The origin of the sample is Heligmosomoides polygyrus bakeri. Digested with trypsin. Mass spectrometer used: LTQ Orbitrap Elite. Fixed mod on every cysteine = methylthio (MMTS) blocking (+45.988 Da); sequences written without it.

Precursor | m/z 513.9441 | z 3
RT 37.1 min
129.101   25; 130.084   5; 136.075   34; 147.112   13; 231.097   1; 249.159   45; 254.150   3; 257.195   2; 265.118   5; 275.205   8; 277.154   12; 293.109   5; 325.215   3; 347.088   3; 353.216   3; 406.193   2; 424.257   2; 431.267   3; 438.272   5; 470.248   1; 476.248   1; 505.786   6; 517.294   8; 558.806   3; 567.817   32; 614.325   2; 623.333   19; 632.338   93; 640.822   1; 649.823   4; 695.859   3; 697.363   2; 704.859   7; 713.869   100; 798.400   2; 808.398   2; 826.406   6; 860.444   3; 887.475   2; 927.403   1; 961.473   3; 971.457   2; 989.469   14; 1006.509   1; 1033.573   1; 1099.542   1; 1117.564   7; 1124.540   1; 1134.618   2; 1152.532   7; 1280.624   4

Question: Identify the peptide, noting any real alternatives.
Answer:
1. IYETGDRPAVYKK | almost certain, 99%

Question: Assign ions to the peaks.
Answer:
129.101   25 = y(1)-H2O; 130.084   5 = y(1)-NH3; 136.075   34 = imm. Y; 147.112   13 = y(1); 231.097   1 = internal ET; 249.159   45 = a(2); 254.150   3 = unknown; 257.195   2 = y(2)-H2O; 265.118   5 = unknown; 275.205   8 = y(2); 277.154   12 = b(2); 293.109   5 = unknown; 325.215   3 = unknown; 347.088   3 = unknown; 353.216   3 = y(6)^2; 406.193   2 = b(3); 424.257   2 = unknown; 431.267   3 = y(7)^2; 438.272   5 = y(3); 470.248   1 = unknown; 476.248   1 = y(12)^3; 505.786   6 = unknown; 517.294   8 = y(9)^2; 558.806   3 = y(10)-H2O^2; 567.817   32 = y(10)^2; 614.325   2 = unknown; 623.333   19 = y(11)-H2O^2; 632.338   93 = y(11)^2; 640.822   1 = unknown; 649.823   4 = unknown; 695.859   3 = unknown; 697.363   2 = b(12)^2; 704.859   7 = y(12)-H2O^2; 713.869   100 = y(12)^2; 798.400   2 = unknown; 808.398   2 = unknown; 826.406   6 = unknown; 860.444   3 = unknown; 887.475   2 = unknown; 927.403   1 = unknown; 961.473   3 = unknown; 971.457   2 = unknown; 989.469   14 = unknown; 1006.509   1 = unknown; 1033.573   1 = y(9); 1099.542   1 = unknown; 1117.564   7 = unknown; 1124.540   1 = unknown; 1134.618   2 = y(10); 1152.532   7 = unknown; 1280.624   4 = unknown